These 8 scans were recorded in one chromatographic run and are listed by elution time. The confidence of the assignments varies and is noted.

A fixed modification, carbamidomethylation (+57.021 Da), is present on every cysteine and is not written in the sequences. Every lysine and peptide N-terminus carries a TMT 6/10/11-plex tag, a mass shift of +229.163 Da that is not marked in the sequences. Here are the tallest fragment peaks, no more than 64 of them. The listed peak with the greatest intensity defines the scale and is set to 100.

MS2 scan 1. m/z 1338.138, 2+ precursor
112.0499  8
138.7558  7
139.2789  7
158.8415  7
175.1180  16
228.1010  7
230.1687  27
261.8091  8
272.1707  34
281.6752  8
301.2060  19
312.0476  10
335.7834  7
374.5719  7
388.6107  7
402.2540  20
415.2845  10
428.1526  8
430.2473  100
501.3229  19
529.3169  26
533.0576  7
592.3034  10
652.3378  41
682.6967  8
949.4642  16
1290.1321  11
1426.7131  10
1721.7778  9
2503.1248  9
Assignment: AEVPGATGGDS[+79.9663]PHLQPAEPPGEPR [leaning, 65%]; AEVPGAT[+79.9663]GGDSPHLQPAEPPGEPR [doubtful, 25%]
Ion assignments (first sequence):
112.0499  8 none
138.7558  7 none
139.2789  7 none
158.8415  7 none
175.1180  16 y1
228.1010  7 none
230.1687  27 whole tag
261.8091  8 none
272.1707  34 y2
281.6752  8 none
301.2060  19 b1
312.0476  10 none
335.7834  7 none
374.5719  7 none
388.6107  7 none
402.2540  20 a2
415.2845  10 none
428.1526  8 none
430.2473  100 b2
501.3229  19 a3
529.3169  26 b3
533.0576  7 none
592.3034  10 none
652.3378  41 y6
682.6967  8 none
949.4642  16 y9
1290.1321  11 none
1426.7131  10 none
1721.7778  9 none
2503.1248  9 none

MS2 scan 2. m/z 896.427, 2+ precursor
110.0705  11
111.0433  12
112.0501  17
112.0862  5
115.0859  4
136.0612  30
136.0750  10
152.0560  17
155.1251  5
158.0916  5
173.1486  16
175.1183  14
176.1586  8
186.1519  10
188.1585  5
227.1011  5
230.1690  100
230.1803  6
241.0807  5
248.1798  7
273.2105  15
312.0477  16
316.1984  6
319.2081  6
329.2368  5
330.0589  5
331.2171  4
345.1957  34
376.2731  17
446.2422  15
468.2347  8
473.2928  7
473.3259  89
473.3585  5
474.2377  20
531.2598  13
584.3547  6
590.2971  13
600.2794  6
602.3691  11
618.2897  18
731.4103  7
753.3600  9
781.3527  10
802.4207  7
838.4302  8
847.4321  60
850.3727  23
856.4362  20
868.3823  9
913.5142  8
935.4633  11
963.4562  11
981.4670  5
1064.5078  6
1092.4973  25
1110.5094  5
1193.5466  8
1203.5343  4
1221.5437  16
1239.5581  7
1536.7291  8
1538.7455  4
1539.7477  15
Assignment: DEGSYS[+79.9663]LEEPK [confident, 99%]
Ion assignments:
110.0705  11 none
111.0433  12 none
112.0501  17 none
112.0862  5 none
115.0859  4 none
136.0612  30 none
136.0750  10 imm Y
152.0560  17 none
155.1251  5 none
158.0916  5 none
173.1486  16 none
175.1183  14 none
176.1586  8 none
186.1519  10 none
188.1585  5 none
227.1011  5 int EP
230.1690  100 whole tag
230.1803  6 none
241.0807  5 none
248.1798  7 none
273.2105  15 none
312.0477  16 none
316.1984  6 none
319.2081  6 none
329.2368  5 none
330.0589  5 none
331.2171  4 none
345.1957  34 b1
376.2731  17 y1
446.2422  15 a2
468.2347  8 none
473.2928  7 none
473.3259  89 y2
473.3585  5 none
474.2377  20 b2
531.2598  13 b3
584.3547  6 y3-H2O
590.2971  13 a4
600.2794  6 b4-H2O
602.3691  11 y3
618.2897  18 b4
731.4103  7 y4
753.3600  9 a5
781.3527  10 b5
802.4207  7 none
838.4302  8 none
847.4321  60 parent-H3PO4²⁺
850.3727  23 b6-H3PO4
856.4362  20 none
868.3823  9 none
913.5142  8 y6-H3PO4
935.4633  11 none
963.4562  11 b7-H3PO4
981.4670  5 none
1064.5078  6 none
1092.4973  25 b8-H3PO4
1110.5094  5 none
1193.5466  8 none
1203.5343  4 none
1221.5437  16 b9-H3PO4
1239.5581  7 none
1536.7291  8 none
1538.7455  4 none
1539.7477  15 none

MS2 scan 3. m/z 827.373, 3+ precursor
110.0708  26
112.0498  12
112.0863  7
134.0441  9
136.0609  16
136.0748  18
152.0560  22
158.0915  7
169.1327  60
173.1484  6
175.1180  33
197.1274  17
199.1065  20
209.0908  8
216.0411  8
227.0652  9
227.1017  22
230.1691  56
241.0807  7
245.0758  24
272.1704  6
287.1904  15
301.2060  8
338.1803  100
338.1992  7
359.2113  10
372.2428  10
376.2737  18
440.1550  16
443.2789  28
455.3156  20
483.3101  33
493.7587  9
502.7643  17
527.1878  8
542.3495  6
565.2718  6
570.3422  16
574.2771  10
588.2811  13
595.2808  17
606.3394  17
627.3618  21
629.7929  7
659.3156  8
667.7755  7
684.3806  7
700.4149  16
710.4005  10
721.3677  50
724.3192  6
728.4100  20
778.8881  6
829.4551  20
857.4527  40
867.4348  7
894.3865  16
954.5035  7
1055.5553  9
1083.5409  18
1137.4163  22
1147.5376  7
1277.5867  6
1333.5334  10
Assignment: GPVSGTEPEPVYS[+79.9663]M[+15.9949]EAADYR [tentative, 55%]; GPVSGTEPEPVY[+79.9663]SM[+15.9949]EAADYR [doubtful, 35%]
Ion assignments (first sequence):
110.0708  26 none
112.0498  12 none
112.0863  7 imm R-NH3
134.0441  9 none
136.0609  16 none
136.0748  18 imm Y
152.0560  22 none
158.0915  7 y1-NH3
169.1327  60 none
173.1484  6 none
175.1180  33 y1
197.1274  17 none
199.1065  20 none
209.0908  8 none
216.0411  8 none
227.0652  9 none
227.1017  22 none
230.1691  56 whole tag
241.0807  7 none
245.0758  24 none
272.1704  6 none
287.1904  15 b1
301.2060  8 none
338.1803  100 y2
338.1992  7 none
359.2113  10 none
372.2428  10 none
376.2737  18 none
440.1550  16 none
443.2789  28 none
455.3156  20 a3
483.3101  33 b3
493.7587  9 none
502.7643  17 none
527.1878  8 int PVYS[+79.9663]
542.3495  6 a4
565.2718  6 none
570.3422  16 b4
574.2771  10 none
588.2811  13 none
595.2808  17 y5
606.3394  17 none
627.3618  21 b5
629.7929  7 none
659.3156  8 none
667.7755  7 none
684.3806  7 none
700.4149  16 a6
710.4005  10 b6-H2O
721.3677  50 none
724.3192  6 y6
728.4100  20 b6
778.8881  6 none
829.4551  20 a7
857.4527  40 b7
867.4348  7 none
894.3865  16 none
954.5035  7 b8
1055.5553  9 a9
1083.5409  18 b9
1137.4163  22 y9-CH4SO
1147.5376  7 none
1277.5867  6 none
1333.5334  10 y11-CH4SO

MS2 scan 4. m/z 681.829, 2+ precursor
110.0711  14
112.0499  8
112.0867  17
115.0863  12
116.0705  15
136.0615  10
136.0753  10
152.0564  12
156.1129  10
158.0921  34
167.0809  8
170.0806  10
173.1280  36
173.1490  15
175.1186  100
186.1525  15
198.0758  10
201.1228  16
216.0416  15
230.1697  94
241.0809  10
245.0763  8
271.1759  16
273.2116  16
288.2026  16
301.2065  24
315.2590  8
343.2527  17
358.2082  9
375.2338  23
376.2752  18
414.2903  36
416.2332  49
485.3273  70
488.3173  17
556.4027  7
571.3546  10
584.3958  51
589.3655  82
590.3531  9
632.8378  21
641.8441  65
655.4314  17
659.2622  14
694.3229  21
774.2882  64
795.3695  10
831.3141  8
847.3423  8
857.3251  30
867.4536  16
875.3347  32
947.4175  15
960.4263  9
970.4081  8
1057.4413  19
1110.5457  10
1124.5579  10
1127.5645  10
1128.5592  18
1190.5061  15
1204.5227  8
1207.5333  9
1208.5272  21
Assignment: ADY[+79.9663]DTLSLR [confident, 99%]
Ion assignments:
110.0711  14 none
112.0499  8 none
112.0867  17 imm R-NH3
115.0863  12 none
116.0705  15 none
136.0615  10 none
136.0753  10 imm Y
152.0564  12 none
156.1129  10 none
158.0921  34 y1-NH3
167.0809  8 none
170.0806  10 none
173.1280  36 int LS-CO
173.1490  15 none
175.1186  100 y1
186.1525  15 none
198.0758  10 none
201.1228  16 int LS
216.0416  15 imm Y(ph)
230.1697  94 whole tag
241.0809  10 none
245.0763  8 none
271.1759  16 y2-NH3
273.2116  16 a1
288.2026  16 y2
301.2065  24 b1
315.2590  8 none
343.2527  17 none
358.2082  9 y3-NH3
375.2338  23 y3
376.2752  18 none
414.2903  36 none
416.2332  49 b2
485.3273  70 none
488.3173  17 y4
556.4027  7 none
571.3546  10 y5-H2O
584.3958  51 none
589.3655  82 y5
590.3531  9 none
632.8378  21 parent-H3PO4²⁺
641.8441  65 none
655.4314  17 none
659.2622  14 b3
694.3229  21 none
774.2882  64 b4
795.3695  10 none
831.3141  8 none
847.3423  8 a5
857.3251  30 b5-H2O
867.4536  16 none
875.3347  32 b5
947.4175  15 y7
960.4263  9 none
970.4081  8 b6-H2O
1057.4413  19 b7-H2O
1110.5457  10 none
1124.5579  10 none
1127.5645  10 none
1128.5592  18 none
1190.5061  15 none
1204.5227  8 none
1207.5333  9 none
1208.5272  21 none

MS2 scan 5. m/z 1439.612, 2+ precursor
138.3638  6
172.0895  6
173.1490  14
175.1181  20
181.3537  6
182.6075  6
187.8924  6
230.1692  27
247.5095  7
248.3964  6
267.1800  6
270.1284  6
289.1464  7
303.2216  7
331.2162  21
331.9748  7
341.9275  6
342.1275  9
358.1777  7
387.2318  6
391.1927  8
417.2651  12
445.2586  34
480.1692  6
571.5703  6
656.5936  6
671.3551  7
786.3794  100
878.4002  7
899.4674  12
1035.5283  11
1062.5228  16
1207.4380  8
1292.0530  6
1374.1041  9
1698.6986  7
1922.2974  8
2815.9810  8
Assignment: TNPEDIYPSNPTDDDVSSGSS[+79.9663]SER [doubtful, 20%]; TNPEDIYPS[+79.9663]NPTDDDVSSGSSSER [doubtful, 20%]; TNPEDIYPSNPTDDDVSS[+79.9663]GSSSER [doubtful, 15%]; TNPEDIYPSNPT[+79.9663]DDDVSSGSSSER [doubtful, 15%]; something unlisted [doubtful, 30%]
Ion assignments (first sequence):
138.3638  6 none
172.0895  6 none
173.1490  14 none
175.1181  20 y1
181.3537  6 none
182.6075  6 none
187.8924  6 none
230.1692  27 whole tag
247.5095  7 none
248.3964  6 none
267.1800  6 none
270.1284  6 none
289.1464  7 none
303.2216  7 a1
331.2162  21 b1
331.9748  7 none
341.9275  6 none
342.1275  9 int PED
358.1777  7 none
387.2318  6 none
391.1927  8 y3
417.2651  12 a2
445.2586  34 b2
480.1692  6 none
571.5703  6 none
656.5936  6 none
671.3551  7 b4
786.3794  100 b5
878.4002  7 none
899.4674  12 b6
1035.5283  11 none
1062.5228  16 b7
1207.4380  8 none
1292.0530  6 none
1374.1041  9 none
1698.6986  7 none
1922.2974  8 none
2815.9810  8 none

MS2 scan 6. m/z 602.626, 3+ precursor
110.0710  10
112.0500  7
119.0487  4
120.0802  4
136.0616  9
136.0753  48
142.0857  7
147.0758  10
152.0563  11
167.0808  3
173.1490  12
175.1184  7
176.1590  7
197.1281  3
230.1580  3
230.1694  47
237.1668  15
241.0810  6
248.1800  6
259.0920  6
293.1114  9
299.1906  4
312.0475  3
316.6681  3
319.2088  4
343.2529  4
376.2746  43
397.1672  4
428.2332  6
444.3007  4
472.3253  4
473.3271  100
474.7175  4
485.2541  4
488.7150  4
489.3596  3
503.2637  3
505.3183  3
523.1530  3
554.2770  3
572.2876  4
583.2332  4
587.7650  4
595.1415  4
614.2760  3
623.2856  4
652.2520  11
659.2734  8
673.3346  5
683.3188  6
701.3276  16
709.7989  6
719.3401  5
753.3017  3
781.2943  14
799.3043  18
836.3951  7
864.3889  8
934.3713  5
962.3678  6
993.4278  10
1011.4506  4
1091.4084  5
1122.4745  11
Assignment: S[+79.9663]EGSEYEEIPK [tentative, 50%]; S[+79.9663]EGSEYEELPK [tentative, 50%]
Ion assignments (first sequence):
110.0710  10 none
112.0500  7 none
119.0487  4 none
120.0802  4 none
136.0616  9 none
136.0753  48 imm Y
142.0857  7 none
147.0758  10 none
152.0563  11 none
167.0808  3 none
173.1490  12 none
175.1184  7 none
176.1590  7 none
197.1281  3 none
230.1580  3 none
230.1694  47 whole tag
237.1668  15 y2²⁺
241.0810  6 int EE-H2O
248.1800  6 none
259.0920  6 int EE
293.1114  9 int EY
299.1906  4 none
312.0475  3 none
316.6681  3 none
319.2088  4 none
343.2529  4 none
376.2746  43 y1
397.1672  4 b1
428.2332  6 b2-H3PO4
444.3007  4 none
472.3253  4 none
473.3271  100 y2
474.7175  4 none
485.2541  4 b3-H3PO4
488.7150  4 none
489.3596  3 none
503.2637  3 none
505.3183  3 none
523.1530  3 none
554.2770  3 none
572.2876  4 b4-H3PO4
583.2332  4 b3
587.7650  4 none
595.1415  4 none
614.2760  3 none
623.2856  4 none
652.2520  11 b4-H2O
659.2734  8 none
673.3346  5 none
683.3188  6 none
701.3276  16 b5-H3PO4
709.7989  6 none
719.3401  5 none
753.3017  3 none
781.2943  14 b5-H2O
799.3043  18 b5
836.3951  7 none
864.3889  8 b6-H3PO4
934.3713  5 a6
962.3678  6 b6
993.4278  10 b7-H3PO4
1011.4506  4 none
1091.4084  5 b7
1122.4745  11 b8-H3PO4

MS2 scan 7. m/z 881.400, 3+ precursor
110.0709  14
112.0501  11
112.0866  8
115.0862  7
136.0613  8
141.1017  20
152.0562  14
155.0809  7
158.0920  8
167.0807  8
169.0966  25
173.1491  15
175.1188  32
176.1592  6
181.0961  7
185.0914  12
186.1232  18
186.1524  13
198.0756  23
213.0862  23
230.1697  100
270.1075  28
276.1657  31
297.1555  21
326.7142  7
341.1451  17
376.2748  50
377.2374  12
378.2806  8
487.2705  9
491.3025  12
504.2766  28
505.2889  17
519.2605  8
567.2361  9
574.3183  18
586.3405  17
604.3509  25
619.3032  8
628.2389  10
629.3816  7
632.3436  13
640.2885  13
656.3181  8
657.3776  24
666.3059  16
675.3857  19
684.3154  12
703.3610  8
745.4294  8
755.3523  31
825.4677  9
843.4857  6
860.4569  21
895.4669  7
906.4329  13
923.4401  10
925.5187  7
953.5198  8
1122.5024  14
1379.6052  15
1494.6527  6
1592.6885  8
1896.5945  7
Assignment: SS[+79.9663]TVAPAQPDGAESEWTDVETR [leaning, 65%]; S[+79.9663]STVAPAQPDGAESEWTDVETR [doubtful, 30%]
Ion assignments (first sequence):
110.0709  14 none
112.0501  11 none
112.0866  8 imm R-NH3
115.0862  7 none
136.0613  8 none
141.1017  20 none
152.0562  14 none
155.0809  7 none
158.0920  8 y1-NH3
167.0807  8 none
169.0966  25 none
173.1491  15 none
175.1188  32 y1
176.1592  6 none
181.0961  7 none
185.0914  12 none
186.1232  18 none
186.1524  13 none
198.0756  23 none
213.0862  23 none
230.1697  100 whole tag
270.1075  28 int PDG
276.1657  31 y2
297.1555  21 int PAQ
326.7142  7 none
341.1451  17 int QPD
376.2748  50 none
377.2374  12 none
378.2806  8 none
487.2705  9 b3-H3PO4
491.3025  12 none
504.2766  28 y4
505.2889  17 none
519.2605  8 none
567.2361  9 b3-H2O
574.3183  18 none
586.3405  17 b4-H3PO4
604.3509  25 none
619.3032  8 y5
628.2389  10 none
629.3816  7 none
632.3436  13 none
640.2885  13 none
656.3181  8 a4
657.3776  24 b5-H3PO4
666.3059  16 b4-H2O
675.3857  19 none
684.3154  12 b4
703.3610  8 none
745.4294  8 none
755.3523  31 b5
825.4677  9 b7-H3PO4
843.4857  6 none
860.4569  21 none
895.4669  7 none
906.4329  13 y7
923.4401  10 b7
925.5187  7 none
953.5198  8 b8-H3PO4
1122.5024  14 y9
1379.6052  15 y12
1494.6527  6 none
1592.6885  8 none
1896.5945  7 none

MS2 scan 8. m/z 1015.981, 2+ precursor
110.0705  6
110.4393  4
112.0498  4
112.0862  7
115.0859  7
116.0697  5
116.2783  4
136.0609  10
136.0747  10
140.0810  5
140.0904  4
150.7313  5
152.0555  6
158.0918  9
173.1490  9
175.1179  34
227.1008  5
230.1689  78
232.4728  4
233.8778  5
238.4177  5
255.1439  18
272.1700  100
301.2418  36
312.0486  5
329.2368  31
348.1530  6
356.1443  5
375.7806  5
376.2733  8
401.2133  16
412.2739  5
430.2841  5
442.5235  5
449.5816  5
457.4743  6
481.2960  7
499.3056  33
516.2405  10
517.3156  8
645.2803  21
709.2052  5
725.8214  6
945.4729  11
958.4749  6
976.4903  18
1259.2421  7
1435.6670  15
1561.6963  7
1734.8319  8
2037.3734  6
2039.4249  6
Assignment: VTSPT[+79.9663]TYVLDEDEPR [doubtful, 35%]; VTSPTT[+79.9663]YVLDEDEPR [doubtful, 30%]; VTSPTTY[+79.9663]VLDEDEPR [doubtful, 20%]; VTS[+79.9663]PTTYVLDEDEPR [doubtful, 15%]
Ion assignments (first sequence):
110.0705  6 none
110.4393  4 none
112.0498  4 none
112.0862  7 imm R-NH3
115.0859  7 none
116.0697  5 none
116.2783  4 none
136.0609  10 none
136.0747  10 imm Y
140.0810  5 none
140.0904  4 none
150.7313  5 none
152.0555  6 none
158.0918  9 y1-NH3
173.1490  9 none
175.1179  34 y1
227.1008  5 int EP
230.1689  78 whole tag
232.4728  4 none
233.8778  5 none
238.4177  5 none
255.1439  18 y2-NH3
272.1700  100 y2
301.2418  36 a1
312.0486  5 none
329.2368  31 b1
348.1530  6 none
356.1443  5 none
375.7806  5 none
376.2733  8 none
401.2133  16 y3
412.2739  5 b2-H2O
430.2841  5 b2
442.5235  5 none
449.5816  5 none
457.4743  6 none
481.2960  7 none
499.3056  33 b3-H2O
516.2405  10 y4
517.3156  8 b3
645.2803  21 y5
709.2052  5 none
725.8214  6 none
945.4729  11 none
958.4749  6 none
976.4903  18 none
1259.2421  7 none
1435.6670  15 none
1561.6963  7 none
1734.8319  8 none
2037.3734  6 none
2039.4249  6 none

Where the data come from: The sample under study is from Homo sapiens. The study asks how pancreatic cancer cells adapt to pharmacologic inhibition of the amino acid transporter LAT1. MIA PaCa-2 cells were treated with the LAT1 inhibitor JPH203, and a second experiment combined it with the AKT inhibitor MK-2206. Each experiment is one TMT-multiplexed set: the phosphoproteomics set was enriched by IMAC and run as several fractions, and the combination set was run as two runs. Cleavage enzyme: trypsin. MS instrument: Q Exactive.